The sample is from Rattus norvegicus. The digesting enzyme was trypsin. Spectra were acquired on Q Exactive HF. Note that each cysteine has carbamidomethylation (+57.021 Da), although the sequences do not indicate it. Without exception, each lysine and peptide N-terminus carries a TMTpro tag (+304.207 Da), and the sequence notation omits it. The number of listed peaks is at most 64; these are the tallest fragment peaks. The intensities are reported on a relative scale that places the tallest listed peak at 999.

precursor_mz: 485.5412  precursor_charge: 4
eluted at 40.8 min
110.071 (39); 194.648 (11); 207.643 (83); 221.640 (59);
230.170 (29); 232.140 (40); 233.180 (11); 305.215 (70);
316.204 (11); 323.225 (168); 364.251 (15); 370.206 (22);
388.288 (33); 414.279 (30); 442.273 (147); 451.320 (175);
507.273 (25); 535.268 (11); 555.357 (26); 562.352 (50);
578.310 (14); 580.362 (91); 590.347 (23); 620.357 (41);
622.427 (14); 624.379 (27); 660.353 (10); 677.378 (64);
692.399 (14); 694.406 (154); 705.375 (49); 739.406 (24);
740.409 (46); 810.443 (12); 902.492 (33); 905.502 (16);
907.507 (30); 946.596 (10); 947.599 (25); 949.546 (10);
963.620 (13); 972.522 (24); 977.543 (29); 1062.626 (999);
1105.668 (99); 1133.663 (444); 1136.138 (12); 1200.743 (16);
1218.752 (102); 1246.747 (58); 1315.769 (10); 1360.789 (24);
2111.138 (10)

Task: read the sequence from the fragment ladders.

A neutral mass of 1938.136 Da follows from the precursor at m/z 485.5412 with charge 4+.

Beginning at water plus a proton (19.018), read the y ions from the C-terminus:
y1 451.320: +432.302 = K(+304.21)
y2 580.362: +129.042 = E
y3 694.406: +114.044 = N
Final y -> MH+: 1244.74 = an unresolved gap

The b series goes from the N-terminus, and its starting value is a proton (1.007):
b1 442.273: +441.266 = H with the terminal +304.21
b2 555.357: +113.084 = L/I

The complement of y 694.406 lies 690.39 from b 555.357: an unresolved gap

Partial sequence: HL{690.39}NEK. L stands for leucine or isoleucine, which have the same mass.

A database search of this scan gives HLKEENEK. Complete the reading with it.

The gap of 690.39 is K[+304.2071]EE, calculated 690.387.
Total: 1938.136 Da calculated, 1938.136 Da from the precursor.

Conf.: 0.99
Identified fragments: {"y_1": 451.320, "y_2": 580.362, "y_3": 694.406, "b_1": 442.273, "b_1 2+": 221.640, "b_2": 555.357, "y_2-H2O": 562.352, "y_3-NH3": 677.378, "a_1": 414.279, "imm H": 110.071, "intact tag": 305.215}